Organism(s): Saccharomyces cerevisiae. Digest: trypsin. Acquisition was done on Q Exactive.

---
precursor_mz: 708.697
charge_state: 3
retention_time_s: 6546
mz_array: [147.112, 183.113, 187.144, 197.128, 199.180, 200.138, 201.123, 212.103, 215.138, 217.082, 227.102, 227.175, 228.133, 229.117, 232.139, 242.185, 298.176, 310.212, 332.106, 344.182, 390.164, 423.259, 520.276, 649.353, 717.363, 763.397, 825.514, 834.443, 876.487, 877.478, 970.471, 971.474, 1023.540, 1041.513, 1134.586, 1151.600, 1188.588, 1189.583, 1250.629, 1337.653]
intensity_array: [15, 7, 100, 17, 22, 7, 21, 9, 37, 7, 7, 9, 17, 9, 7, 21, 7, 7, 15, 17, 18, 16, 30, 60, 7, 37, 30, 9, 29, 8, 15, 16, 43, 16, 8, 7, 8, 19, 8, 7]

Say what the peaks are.
147.112: y1
242.185: b2
390.164: internal PEY
423.259: y3
520.276: b4
649.353: y5
763.397: y6
876.487: y7
1023.540: y8
1134.586: y9-NH3
1151.600: y9

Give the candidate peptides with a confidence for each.
#1 LKYDPNNQQFLNPEYIK: secure, 99%